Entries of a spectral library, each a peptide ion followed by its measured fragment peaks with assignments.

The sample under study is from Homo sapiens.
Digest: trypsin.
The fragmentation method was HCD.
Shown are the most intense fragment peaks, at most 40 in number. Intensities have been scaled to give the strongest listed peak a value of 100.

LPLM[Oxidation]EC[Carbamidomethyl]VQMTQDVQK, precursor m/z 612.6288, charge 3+
ion 101.072: 65 [immonium Q]
ion 104.053: 25 [immonium M]
ion 110.072: 39
ion 116.017: 29
ion 120.081: 64
ion 129.066: 27
ion 129.102: 100 [y1-H2O]
ion 130.086: 46 [y1-NH3]
ion 133.043: 34 [immonium C(cam)]
ion 136.076: 45
ion 147.113: 60 [y1]
ion 175.119: 40
ion 183.149: 39 [a2]
ion 185.092: 24
ion 201.123: 48
ion 211.144: 40 [b2]
ion 216.098: 25 [int QD-CO]
ion 228.134: 23 [int VQ]
ion 230.113: 32 [int TQ]
ion 240.134: 25
ion 244.093: 24 [int QD]
ion 257.162: 34 [y2-H2O]
ion 258.144: 59 [y2-NH3]
ion 275.173: 31 [y2]
ion 309.169: 25 [y5++]
ion 345.140: 48 [int TQD]
ion 358.178: 44 [int PLM[Oxidation]]
ion 374.239: 27 [y3]
ion 471.265: 33 [b4]
ion 487.222: 41 [int PLM[Oxidation]E]
ion 489.270: 40 [y4]
ion 600.304: 76 [b5]
ion 617.328: 69 [y5]
ion 647.249: 26 [int PLM[Oxidation]EC[Carbamidomethyl]]
ion 669.326: 44
ion 718.369: 60 [y6]
ion 760.335: 68 [b6]
ion 831.398: 25 [y7-H2O]
ion 849.410: 49 [y7]
ion 859.398: 27 [b7]
Confidence: confident